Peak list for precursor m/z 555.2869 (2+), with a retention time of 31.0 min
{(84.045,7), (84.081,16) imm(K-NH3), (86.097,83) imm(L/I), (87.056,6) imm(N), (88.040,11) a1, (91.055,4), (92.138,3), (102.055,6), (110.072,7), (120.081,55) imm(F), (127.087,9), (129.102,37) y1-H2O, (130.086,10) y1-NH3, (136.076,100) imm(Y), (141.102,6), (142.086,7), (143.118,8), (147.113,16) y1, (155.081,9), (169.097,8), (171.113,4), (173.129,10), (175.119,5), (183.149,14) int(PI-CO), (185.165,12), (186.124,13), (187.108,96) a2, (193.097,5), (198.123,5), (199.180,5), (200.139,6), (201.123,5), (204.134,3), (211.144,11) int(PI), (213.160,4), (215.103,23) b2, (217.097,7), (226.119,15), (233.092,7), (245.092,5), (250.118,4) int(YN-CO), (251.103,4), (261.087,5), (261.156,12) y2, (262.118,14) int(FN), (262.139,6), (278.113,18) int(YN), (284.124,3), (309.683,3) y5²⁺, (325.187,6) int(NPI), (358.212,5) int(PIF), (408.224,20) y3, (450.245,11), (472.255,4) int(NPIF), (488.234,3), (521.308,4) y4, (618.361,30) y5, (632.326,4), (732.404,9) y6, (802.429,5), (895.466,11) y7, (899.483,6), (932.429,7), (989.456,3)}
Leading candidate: DVYNPIFNK [99%]
Elemental formula: C52H76N12O15; Calculated monoisotopic mass: 1108.5553 Da; Matched intensity: 72%; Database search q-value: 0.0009; Precursor neutral mass: 1108.559 Da; Stretches of unproven order: D1-V2

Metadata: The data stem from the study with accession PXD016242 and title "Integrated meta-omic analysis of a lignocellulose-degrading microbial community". Conditions of this sample: organism: SEM1b microbial consortium (Ruminiclostridium thermocellum, Coprothermobacter proteolyticus, Methanothermobacter thermautotrophicus and others); material: cells from culture; medium: spruce cellulose medium; time: 38 h. Enzyme: trypsin. MS instrument: Q Exactive | fragmentation: HCD.